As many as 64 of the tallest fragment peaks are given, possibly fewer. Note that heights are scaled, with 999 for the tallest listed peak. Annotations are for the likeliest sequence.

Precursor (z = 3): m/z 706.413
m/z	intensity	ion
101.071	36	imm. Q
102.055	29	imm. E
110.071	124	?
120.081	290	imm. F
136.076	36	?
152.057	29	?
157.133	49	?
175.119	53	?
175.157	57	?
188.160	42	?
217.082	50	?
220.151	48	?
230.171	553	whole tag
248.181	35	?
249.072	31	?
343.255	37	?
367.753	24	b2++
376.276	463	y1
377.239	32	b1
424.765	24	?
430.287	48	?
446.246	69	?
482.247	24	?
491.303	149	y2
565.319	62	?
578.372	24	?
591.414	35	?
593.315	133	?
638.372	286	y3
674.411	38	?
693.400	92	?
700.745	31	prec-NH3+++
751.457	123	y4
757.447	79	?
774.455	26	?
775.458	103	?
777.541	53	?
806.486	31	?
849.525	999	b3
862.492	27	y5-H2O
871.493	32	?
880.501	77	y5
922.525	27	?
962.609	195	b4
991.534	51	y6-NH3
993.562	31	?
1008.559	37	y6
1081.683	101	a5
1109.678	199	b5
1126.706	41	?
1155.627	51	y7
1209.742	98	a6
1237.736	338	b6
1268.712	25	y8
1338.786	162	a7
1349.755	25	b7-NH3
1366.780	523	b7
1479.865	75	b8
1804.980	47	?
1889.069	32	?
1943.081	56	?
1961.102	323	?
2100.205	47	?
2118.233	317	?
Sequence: [+229.1629]-FK[+229.1629]DIFQEIFDK[+229.1629]
Assignment confidence: 99%
Mods: a TMT 6/10/11-plex tag on the N-terminus, a TMT 6/10/11-plex tag on K2 and a TMT 6/10/11-plex tag on K11 | Explained intensity: 68% | Bond coverage: 10 of 10 | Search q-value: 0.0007 | Organism: Homo sapiens

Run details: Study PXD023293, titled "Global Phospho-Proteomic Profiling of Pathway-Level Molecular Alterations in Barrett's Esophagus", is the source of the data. This one is from Homo sapiens. The sample: material: esophageal biopsy; multiplexed: Barrett's esophagus, paired adjacent normal and non-Barrett's control biopsies. Protein cleavage by trypsin. Data acquired on Q Exactive HF-X. Fragments with a clear isotope pattern were recalculated as singly charged ions.